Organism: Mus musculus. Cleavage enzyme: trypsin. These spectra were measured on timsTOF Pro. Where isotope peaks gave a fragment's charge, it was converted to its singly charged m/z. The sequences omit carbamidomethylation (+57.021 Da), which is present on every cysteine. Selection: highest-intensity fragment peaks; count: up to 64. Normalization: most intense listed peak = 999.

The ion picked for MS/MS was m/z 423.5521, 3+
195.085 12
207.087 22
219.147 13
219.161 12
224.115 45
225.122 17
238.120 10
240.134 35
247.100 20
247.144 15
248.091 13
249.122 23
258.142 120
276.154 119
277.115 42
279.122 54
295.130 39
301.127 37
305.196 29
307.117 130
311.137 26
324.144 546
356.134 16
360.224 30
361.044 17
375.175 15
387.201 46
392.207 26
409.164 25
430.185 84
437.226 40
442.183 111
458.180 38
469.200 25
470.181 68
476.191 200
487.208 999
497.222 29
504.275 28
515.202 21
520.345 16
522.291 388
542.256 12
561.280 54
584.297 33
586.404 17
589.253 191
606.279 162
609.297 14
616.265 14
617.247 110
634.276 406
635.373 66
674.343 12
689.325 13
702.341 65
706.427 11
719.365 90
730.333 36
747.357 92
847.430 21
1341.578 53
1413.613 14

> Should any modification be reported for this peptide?
Modifications to report: none.

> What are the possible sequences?
1) WHYFLVFEK [confident]

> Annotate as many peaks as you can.
219.147 is int(VF-CO), 247.144 is int(VF), 249.122 is int(FE-CO), 258.142 is y2-H2O, 276.154 is y2, 277.115 is int(FE), 301.127 is int(HY), 311.137 is int(YF), 324.144 is b2, 360.224 is int(FLV), 469.200 is b3-H2O, 487.208 is b3, 504.275 is y4-H2O, 522.291 is y4, 561.280 is int(HYFL), 606.279 is a4, 616.265 is b4-H2O, 634.276 is b4, 635.373 is y5, 719.365 is a5, 747.357 is b5

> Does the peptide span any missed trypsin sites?
Missed sites: 0.

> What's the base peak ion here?
Assignment for m/z 487.208: b3, i.e. the first 3 residues (WHY), charge 1+.

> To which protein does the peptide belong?
Histone acetyltransferase type B catalytic subunit (Hat1, Q8BY71), residues 196 to 204.